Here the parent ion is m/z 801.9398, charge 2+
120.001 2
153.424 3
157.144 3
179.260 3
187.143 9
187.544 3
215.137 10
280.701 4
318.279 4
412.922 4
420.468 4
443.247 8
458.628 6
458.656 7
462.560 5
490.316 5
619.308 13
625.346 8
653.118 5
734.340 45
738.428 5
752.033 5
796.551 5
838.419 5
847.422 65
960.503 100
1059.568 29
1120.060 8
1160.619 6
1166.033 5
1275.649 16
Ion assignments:
* 619.308 = y6+
* 734.340 = y7+
* 847.422 = y8+
* 960.503 = y9+
* 1059.568 = y10+
* 1160.619 = y11+
* 1275.649 = y12+
* 215.137 = b2+
* 443.247 = b4+
* 625.346 = b6-H2O+
* 738.428 = b7-H2O+
* 187.143 = a2+
Sequences that fit:
#1 TLLDTVLLDSQAASR: 99%
Molecular formula: C68H119N19O25 | Theoretical neutral mass: 1601.8625 Da | Precursor mass error: +1.6 ppm | Bonds covered: 8 of 14 | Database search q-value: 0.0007 | Precursor neutral mass: 1601.865 Da | Order not fixed by the main ion series: T1-L2, S10-R15

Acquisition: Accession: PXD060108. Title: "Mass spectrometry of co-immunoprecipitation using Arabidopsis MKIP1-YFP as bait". The material is from Arabidopsis thaliana. Sample conditions: strain: Col-0; extract: anti-YFP co-immunoprecipitate. enzyme=trypsin. Spectra were acquired on Q Exactive. Note that fragments of known charge are reported as if singly charged.